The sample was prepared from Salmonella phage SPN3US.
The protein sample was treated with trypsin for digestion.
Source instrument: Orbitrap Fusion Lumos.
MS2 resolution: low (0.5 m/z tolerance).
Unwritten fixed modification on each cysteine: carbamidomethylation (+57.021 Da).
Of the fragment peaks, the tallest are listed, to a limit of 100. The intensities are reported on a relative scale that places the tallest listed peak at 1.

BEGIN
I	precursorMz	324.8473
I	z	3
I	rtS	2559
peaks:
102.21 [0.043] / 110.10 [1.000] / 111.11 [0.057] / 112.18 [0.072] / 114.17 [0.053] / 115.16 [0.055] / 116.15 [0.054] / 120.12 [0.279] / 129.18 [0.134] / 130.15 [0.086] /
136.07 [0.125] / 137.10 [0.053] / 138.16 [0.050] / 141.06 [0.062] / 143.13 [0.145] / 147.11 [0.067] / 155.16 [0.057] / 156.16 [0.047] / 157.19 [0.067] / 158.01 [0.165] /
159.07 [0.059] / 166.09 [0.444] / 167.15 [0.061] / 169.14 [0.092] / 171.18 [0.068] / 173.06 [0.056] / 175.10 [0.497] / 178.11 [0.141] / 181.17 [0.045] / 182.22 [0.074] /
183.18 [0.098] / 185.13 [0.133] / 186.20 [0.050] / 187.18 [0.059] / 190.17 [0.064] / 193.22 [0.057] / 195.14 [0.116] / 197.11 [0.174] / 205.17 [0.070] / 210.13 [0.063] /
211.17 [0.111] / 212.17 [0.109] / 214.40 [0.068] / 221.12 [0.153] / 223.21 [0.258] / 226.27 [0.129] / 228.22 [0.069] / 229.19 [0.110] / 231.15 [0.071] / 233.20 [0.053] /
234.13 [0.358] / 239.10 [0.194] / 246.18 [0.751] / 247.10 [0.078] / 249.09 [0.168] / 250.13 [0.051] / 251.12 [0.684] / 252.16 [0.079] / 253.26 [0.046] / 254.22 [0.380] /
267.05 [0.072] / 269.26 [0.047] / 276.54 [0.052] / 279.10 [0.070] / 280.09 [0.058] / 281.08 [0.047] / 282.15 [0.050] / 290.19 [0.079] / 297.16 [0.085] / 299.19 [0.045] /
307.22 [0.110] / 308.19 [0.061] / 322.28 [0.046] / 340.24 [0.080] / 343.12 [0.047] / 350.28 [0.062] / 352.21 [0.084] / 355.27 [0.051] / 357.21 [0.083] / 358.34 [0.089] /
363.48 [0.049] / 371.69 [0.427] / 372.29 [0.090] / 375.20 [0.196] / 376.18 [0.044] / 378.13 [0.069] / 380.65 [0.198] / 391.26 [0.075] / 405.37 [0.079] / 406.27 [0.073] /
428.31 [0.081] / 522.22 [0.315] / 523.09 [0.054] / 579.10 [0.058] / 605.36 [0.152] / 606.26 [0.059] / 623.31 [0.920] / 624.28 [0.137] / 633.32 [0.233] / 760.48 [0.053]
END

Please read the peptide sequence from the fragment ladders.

Charge 3+ and m/z 324.8473 put the neutral mass of the precursor at 971.520 Da.

y series | from C-terminus | start H2O + H+ (19.018):
y1 175.10: +156.08 = R
y2 246.18: +71.08 = A
y3 375.20: +129.02 = E
y4 522.22: +147.02 = F
y5 623.31: +101.09 = T
Subtracting the last y ion from MH+: 349.22 = a gap that fits W + Y (order open)

Result: [349.22]TFEAR, incomplete where a mass is shown.

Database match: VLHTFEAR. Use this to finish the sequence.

The gap of 349.22 is VLH, calculated 349.211.
The whole peptide comes to 971.519 Da, against 971.520 measured.

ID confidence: secure
Labelled peaks:
ion	m/z
Imm-H	110.10
Imm-F	120.12
y1	175.10
a2	185.13
b2-H2O	195.14
b4++	226.27
y2	246.18
y6+++	254.22
b3	350.28
y3-H2O	357.21
y3	375.20
y3 isotope	376.18
y6++	380.65
y4	522.22
y4 isotope	523.09
y5	623.31
y5 isotope	624.28